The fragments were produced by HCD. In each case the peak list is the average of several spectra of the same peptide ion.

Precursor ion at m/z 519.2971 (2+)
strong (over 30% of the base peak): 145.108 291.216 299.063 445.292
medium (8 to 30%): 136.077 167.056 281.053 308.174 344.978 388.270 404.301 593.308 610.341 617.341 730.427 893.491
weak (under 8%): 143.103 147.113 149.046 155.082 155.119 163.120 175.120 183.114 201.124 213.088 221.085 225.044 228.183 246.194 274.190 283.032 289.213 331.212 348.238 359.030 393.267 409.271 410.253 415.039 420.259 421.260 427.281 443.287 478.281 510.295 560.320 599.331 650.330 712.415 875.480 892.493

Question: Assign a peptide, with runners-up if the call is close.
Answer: {"(itraq4)-YLGDGPK(itraq4)": "near certain, 99%"}

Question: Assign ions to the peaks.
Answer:
291.216 → y1
388.270 → y2
445.292 → y3
560.320 → y4
617.341 → y5
730.427 → y6
308.174 → b1
421.260 → b2
478.281 → b3
593.308 → b4
650.330 → b5
274.190 → y1-NH3
427.281 → y3-H2O
599.331 → y5-H2O
712.415 → y6-H2O
393.267 → a2
510.295 → parent-H2O^2+
155.082 → internal GP
136.077 → Y immonium
145.108 → intact tag

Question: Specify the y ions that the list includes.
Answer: y1, y2, y3, y4, y5 and y6.

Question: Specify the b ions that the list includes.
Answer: b1, b2, b3, b4 and b5.